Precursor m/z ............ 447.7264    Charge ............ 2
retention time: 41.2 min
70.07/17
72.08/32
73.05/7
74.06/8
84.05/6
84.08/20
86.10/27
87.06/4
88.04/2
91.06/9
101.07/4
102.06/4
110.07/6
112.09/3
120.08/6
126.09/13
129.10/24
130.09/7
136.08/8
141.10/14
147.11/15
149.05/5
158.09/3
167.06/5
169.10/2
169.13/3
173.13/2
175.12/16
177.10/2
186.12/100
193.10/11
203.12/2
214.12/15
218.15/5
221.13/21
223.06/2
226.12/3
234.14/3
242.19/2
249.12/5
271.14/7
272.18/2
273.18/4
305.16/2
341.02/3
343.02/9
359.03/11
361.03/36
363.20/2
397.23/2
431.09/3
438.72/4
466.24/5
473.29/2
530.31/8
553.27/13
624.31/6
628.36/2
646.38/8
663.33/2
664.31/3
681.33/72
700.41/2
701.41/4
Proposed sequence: (cam)-GVGASGSFR, more likely than not
Observed mass: 893.438 Da
Labelled peaks:
70.07/17 ?
72.08/32 Imm-V
73.05/7 ?
74.06/8 ?
84.05/6 ?
84.08/20 ?
86.10/27 ?
87.06/4 a(1)
88.04/2 ?
91.06/9 ?
101.07/4 ?
102.06/4 ?
110.07/6 ?
112.09/3 Imm-R-17
120.08/6 Imm-F
126.09/13 ?
129.10/24 ?
130.09/7 ?
136.08/8 ?
141.10/14 ?
147.11/15 ?
149.05/5 ?
158.09/3 y(1)-17
167.06/5 ?
169.10/2 ?
169.13/3 ?
173.13/2 ?
175.12/16 y(1)
177.10/2 ?
186.12/100 a(2)
193.10/11 ?
203.12/2 ?
214.12/15 b(2)
218.15/5 ?
221.13/21 ?
223.06/2 ?
226.12/3 ?
234.14/3 ?
242.19/2 ?
249.12/5 ?
271.14/7 b(3)
272.18/2 ?
273.18/4 ?
305.16/2 y(2)-17
341.02/3 ?
343.02/9 ?
359.03/11 ?
361.03/36 ?
363.20/2 ?
397.23/2 ?
431.09/3 ?
438.72/4 precursor-18^2
466.24/5 y(4)
473.29/2 ?
530.31/8 ?
553.27/13 y(5)
624.31/6 y(6)
628.36/2 ?
646.38/8 ?
663.33/2 y(7)-18
664.31/3 y(7)-17
681.33/72 y(7)
700.41/2 ?
701.41/4 ?

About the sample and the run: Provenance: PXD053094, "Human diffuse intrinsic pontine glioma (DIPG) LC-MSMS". In terms of species, the sample is from Homo sapiens. Sample conditions: material: anti-Flag immunoprecipitate from whole-cell lysate; extract: Flag affinity pull-down, SDS-PAGE gel bands. Digestion protease: trypsin. Fragment spectra were generated by HCD and measured on Q Exactive HF.